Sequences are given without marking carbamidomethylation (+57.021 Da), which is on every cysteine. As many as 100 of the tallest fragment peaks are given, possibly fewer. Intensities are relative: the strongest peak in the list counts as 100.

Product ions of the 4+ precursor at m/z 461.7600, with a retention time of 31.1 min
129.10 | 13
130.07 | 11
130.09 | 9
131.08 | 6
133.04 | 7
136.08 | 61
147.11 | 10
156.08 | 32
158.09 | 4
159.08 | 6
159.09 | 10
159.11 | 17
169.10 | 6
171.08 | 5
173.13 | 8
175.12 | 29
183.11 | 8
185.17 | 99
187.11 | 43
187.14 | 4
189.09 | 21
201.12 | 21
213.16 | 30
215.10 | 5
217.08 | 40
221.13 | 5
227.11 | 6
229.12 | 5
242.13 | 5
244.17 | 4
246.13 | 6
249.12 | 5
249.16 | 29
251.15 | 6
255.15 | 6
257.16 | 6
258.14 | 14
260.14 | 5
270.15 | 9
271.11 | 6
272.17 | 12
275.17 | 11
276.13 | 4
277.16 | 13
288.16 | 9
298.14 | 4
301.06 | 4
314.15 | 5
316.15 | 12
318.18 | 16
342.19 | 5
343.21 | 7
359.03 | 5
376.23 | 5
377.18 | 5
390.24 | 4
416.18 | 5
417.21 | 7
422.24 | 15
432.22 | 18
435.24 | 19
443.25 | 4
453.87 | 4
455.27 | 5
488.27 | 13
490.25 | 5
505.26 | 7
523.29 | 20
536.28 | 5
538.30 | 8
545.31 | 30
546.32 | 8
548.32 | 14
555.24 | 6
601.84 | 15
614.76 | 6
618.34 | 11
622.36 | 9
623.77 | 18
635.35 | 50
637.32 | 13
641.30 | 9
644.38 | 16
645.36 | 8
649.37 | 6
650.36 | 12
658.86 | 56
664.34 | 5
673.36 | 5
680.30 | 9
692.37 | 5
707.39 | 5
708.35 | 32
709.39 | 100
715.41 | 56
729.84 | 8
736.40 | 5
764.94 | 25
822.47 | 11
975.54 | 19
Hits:
* VSEVLNARPPHVIGAER (prob. 99%)
Mods: none
Precursor error: +2.4 ppm
Intensity explained: 28%
Backbone bonds with an ion: 10 of 16
Order not fixed by the main ion series: V1-S2, A7-R8, P9-H11, G14-E16
Peak assignments: 158.09 y1-NH3 | 159.11 a2 | 169.10 b2-H2O | 175.12 y1 | 187.11 b2 | 298.14 b3-H2O | 316.15 b3 | 342.19 int(NAR) | 432.22 y4 | 455.27 int(LNAR) | 488.27 y9++ | 523.29 b10-H2O++ | 545.31 y5 | 601.84 y11++ | 644.38 y6 | 650.36 b12++ | 658.86 y12++ | 715.41 y13++ | 764.94 y14++ | 975.54 y9

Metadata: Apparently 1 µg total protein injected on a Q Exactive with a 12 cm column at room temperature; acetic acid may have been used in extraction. Proteolysis was carried out with trypsin. Dissociation method: HCD.